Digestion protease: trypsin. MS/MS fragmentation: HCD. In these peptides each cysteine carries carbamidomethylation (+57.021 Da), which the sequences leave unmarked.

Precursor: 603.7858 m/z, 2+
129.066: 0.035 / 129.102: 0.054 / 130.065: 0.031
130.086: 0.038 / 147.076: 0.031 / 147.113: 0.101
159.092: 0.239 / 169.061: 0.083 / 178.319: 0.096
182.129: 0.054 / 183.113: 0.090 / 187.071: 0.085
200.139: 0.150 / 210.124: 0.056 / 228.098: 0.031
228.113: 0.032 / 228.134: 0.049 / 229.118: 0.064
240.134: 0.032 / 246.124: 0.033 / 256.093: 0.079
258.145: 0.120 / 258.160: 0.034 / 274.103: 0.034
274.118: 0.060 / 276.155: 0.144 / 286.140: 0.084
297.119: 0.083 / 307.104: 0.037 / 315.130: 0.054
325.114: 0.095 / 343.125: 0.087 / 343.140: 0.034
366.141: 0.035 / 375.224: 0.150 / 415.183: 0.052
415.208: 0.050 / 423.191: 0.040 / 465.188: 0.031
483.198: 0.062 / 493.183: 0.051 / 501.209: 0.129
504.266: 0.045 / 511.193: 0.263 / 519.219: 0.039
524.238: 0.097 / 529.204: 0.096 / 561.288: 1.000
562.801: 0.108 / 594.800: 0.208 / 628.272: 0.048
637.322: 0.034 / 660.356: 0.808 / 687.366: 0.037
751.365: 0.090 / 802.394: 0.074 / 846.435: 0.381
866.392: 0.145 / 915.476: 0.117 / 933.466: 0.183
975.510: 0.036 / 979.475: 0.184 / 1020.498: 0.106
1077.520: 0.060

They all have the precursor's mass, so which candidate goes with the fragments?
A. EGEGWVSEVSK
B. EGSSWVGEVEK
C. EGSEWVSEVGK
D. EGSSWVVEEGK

Option B. Matched b and y ions: 4 for A, 12 for B, 6 for C and 9 for D.

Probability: 99%
Assignments:
m/z 147.11: y1+ +K
m/z 276.16: y2+ +E
m/z 375.22: y3+ +V
m/z 504.27: y4+ +E
m/z 561.29: y5+ +G
m/z 660.36: y6+ +V
m/z 846.44: y7+ +W
m/z 933.47: y8+ +S
m/z 1020.50: y9+ +S
m/z 1077.52: y10+ +G
m/z 187.07: b2+ +EG
m/z 274.10: b3+ +S
m/z 129.10: y1-H2O+
m/z 130.09: y1-NH3+
m/z 258.15: y2-H2O+
m/z 415.21: y7-NH3++
m/z 169.06: b2-H2O+
m/z 256.09: b3-H2O+
m/z 343.13: b4-H2O+
m/z 529.20: b5-H2O+
m/z 628.27: b6-H2O+
m/z 229.12: int EV
m/z 246.12: int SW-CO
m/z 274.12: int SW
m/z 286.14: int VGE
m/z 415.18: int GEVE
m/z 159.09: W immonium
Probably mixed in: QVLDNLTM[+15.9949]EK (2+, m/z 603.81): b2+ 228.13, y3+ 423.19, y4+ 524.24, y5+ 637.32, y6+ 751.37, y7+ 866.39, y8+ 979.48